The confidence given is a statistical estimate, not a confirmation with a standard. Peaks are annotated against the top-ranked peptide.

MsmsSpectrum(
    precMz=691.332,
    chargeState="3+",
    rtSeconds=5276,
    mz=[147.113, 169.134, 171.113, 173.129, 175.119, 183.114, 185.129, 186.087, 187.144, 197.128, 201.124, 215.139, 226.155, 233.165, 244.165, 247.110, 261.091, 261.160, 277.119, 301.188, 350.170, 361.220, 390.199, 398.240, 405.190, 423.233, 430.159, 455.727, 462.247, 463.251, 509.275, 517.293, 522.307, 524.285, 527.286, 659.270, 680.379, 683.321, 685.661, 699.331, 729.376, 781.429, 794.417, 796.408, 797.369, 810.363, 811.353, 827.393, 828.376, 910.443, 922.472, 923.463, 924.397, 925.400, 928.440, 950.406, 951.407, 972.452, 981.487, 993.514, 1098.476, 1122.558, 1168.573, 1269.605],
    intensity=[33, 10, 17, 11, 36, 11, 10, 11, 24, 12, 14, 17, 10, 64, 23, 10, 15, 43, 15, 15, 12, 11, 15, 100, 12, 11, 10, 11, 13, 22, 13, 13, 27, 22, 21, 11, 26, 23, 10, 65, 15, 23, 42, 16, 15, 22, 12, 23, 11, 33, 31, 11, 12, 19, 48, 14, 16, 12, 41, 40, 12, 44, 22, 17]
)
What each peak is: 147.113 (y_1 +K); 244.165 (y_2 +P); 301.188 (y_3 +G); 398.240 (y_4 +P); 527.286 (y_5 +E); 699.331 (y_7 +GD); 350.170 (y_7^2); 827.393 (y_8 +Q); 928.440 (y_9 +T); 185.129 (b_2 +LA); 423.233 (b_4 +TH); 522.307 (b_5 +V); 910.443 (b_8 +C(cam)IN(deam)); 455.727 (b_8^2); 981.487 (b_9 +A); 226.155 (y_2-H2O); 509.275 (y_5-H2O); 810.363 (y_8-NH3); 405.190 (y_8-H2O^2); 685.661 (p-NH3^3); 430.159 (int QGDE)
Best match: LATHVC(cam)IN(deam)AYTQGDEPGPK (fair, 65%)

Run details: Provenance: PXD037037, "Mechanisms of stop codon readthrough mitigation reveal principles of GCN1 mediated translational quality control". Organisms in this study: Caenorhabditis elegans and Homo sapiens. Proteins were proteolysed with trypsin. Mass spectrometer: Q Exactive HF. Fragmentation method: HCD.